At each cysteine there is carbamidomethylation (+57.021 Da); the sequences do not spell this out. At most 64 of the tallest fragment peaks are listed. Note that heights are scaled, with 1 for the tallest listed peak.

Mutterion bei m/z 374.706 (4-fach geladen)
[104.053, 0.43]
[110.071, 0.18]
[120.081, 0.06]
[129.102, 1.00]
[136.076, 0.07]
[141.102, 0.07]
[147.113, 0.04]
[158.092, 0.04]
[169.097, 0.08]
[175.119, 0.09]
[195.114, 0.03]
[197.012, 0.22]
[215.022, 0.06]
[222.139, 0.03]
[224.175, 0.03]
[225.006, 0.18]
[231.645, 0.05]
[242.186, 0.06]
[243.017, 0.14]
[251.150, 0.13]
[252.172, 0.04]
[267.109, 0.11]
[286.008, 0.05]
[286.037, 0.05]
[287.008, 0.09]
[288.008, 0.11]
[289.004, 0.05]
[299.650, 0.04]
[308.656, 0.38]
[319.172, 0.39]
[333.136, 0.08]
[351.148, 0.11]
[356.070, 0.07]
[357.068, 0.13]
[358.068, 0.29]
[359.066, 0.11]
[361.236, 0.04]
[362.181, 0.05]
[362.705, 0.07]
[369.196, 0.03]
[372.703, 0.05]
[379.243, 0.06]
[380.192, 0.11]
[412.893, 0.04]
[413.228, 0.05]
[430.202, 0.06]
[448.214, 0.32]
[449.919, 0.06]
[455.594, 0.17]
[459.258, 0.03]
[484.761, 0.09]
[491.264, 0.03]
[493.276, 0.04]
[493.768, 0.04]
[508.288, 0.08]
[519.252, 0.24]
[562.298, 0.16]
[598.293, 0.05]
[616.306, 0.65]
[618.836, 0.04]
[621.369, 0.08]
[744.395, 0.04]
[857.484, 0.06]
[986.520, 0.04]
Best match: MKLHELKPAEGSR - secure, 99%
Chemical formula: C64H110N20O19S; Monoisotopic mass: 1494.7977 Da; Explained intensity: 56%; Bonds covered: 11 of 12; From protein: Large ribosomal subunit protein uL15 (rplO, P0A0F5); Position in protein: 1-13; Precursor neutral mass: 1494.795 Da
Peak labels:
y1 175.12
y3 319.17
y4 448.21
y5 519.25
y6 616.31
y6^2 308.66
y7 744.40
y7^2 372.70
y8 857.48
y9 986.52
y9^2 493.77
y10^2 562.30
y11^2 618.84
y11^3 412.89
y12^3 455.59
y1-NH3 158.09
y4-H2O 430.20
y6-H2O 598.29
y6-H2O^2 299.65
y9-H2O^2 484.76
internal PA-CO 141.10
internal PA 169.10
internal KL 242.19
internal LH 251.15
internal HE 267.11
internal LHE-H2O 362.18
internal KLH 379.24
internal LHE 380.19
internal LHEL 493.28
internal KLHE 508.29
M immonium 104.05
H immonium 110.07
y11^3+i 413.23

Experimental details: Sample species: Staphylococcus aureus. Sample conditions: material: cytoplasmic proteins; method: label-free nanoLC-MS/MS. Protease: trypsin.